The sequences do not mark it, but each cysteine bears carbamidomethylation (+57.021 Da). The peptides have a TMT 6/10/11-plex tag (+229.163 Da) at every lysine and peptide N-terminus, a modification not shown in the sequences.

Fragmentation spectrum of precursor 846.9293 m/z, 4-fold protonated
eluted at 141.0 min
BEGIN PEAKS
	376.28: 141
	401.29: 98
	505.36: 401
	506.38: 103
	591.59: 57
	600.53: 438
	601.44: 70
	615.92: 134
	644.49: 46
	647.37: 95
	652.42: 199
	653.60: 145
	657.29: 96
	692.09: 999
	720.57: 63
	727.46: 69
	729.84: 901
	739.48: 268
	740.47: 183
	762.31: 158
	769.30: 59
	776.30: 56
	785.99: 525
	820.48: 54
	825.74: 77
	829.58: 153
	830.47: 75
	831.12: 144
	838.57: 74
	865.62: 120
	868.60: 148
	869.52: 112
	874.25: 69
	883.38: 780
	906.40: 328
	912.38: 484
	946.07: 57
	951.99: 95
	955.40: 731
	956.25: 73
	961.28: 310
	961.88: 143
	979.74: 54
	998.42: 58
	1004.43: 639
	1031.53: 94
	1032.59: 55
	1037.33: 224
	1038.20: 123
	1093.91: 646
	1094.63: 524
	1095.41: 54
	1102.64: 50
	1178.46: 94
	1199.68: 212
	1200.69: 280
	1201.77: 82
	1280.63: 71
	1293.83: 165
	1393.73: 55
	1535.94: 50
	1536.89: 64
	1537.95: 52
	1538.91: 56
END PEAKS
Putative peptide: STDRLPSAHTCFNQLDLPAYESFEK, probability 99%
Mods: only the fixed ones
Precursor mass error: +0.6 ppm
Matched intensity: 42%
Backbone bonds with an ion: 12 of 24
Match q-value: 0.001
Observed mass: 3383.688 Da
Peak identities:
ion	m/z
y1	376.28
y2	505.36
y2 13C	506.38
y8^2	600.53
b14^3	615.92
y3	652.42
b16^3	692.09
b17^3	729.84
y4	739.48
y19^3	829.58
y5	868.60
b23^3	961.28
b15^2	979.74
y6	1031.53
y6 13C	1032.59
b16^2	1037.33
b17^2	1093.91
y7	1102.64
y8	1199.68

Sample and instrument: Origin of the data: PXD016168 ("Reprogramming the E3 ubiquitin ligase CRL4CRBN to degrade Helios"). The sample is from Homo sapiens. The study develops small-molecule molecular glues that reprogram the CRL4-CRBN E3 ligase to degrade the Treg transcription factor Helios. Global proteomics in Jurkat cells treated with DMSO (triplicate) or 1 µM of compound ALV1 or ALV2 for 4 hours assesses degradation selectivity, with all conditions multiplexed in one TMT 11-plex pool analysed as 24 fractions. Sample conditions: run type: fraction series; strain: Jurkat; material: cells; health: T-cell acute lymphoblastic leukemia cell line; time: 4 hours; tmt channels: vehicle (DMSO) x3, ALV1 1 µM, ALV2 1 µM; fraction: 10. The proteins had been digested by trypsin. Instrument: Orbitrap Fusion Lumos; fragmentation: CID. MS2 resolution: low (0.5 m/z tolerance).